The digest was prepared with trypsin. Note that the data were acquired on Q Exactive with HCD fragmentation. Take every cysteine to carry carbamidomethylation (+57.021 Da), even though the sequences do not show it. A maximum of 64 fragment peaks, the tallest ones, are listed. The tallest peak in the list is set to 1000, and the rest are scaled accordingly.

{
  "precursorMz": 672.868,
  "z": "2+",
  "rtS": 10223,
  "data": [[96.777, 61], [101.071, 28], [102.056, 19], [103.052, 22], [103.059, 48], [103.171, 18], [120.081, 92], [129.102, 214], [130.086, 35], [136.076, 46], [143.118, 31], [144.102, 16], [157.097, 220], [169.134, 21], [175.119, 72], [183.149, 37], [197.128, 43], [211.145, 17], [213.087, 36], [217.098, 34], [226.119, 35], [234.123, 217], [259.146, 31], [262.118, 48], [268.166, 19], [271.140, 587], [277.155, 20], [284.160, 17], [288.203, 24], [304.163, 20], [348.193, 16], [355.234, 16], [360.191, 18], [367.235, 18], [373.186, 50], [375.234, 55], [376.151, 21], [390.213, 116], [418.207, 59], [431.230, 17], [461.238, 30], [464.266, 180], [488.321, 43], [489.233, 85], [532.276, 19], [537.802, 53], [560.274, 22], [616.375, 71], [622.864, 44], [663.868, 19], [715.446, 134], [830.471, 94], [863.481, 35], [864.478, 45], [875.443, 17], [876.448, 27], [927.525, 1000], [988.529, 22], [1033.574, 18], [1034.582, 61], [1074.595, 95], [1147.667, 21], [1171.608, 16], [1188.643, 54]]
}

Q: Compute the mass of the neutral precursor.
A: The value is 1343.721 Da, the product of (m/z − 1.00728) and 2.

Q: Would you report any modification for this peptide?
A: No, none to report.

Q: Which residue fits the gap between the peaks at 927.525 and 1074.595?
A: A residue mass of 147.068, that of phenylalanine (F), matches the observed gap of 147.070.

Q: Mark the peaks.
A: {"927.525": "y8", "271.140": "b3", "157.097": "b2", "234.123": "internal NF-CO", "129.102": "a2", "464.266": "y8^2", "715.446": "y6", "390.213": "a4", "1074.595": "y9", "830.471": "y7", "120.081": "immonium F", "175.119": "y1", "616.375": "y5", "418.207": "b4", "375.234": "y3", "1188.643": "y10", "537.802": "y9^2", "262.118": "internal NF", "488.321": "y4", "213.087": "internal PD", "101.071": "immonium Q", "288.203": "y2", "663.868": "p-H2O^2", "1171.608": "y10-NH3"}

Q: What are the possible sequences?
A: GVNFPDVQLSIR (confidence 0.99)

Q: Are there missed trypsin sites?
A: There are none.

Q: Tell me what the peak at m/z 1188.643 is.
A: The ion at m/z 1188.643 is y10, corresponding to the last 10 residues (NFPDVQLSIR), charge 1+.

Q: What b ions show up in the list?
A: b2, b3 and b4.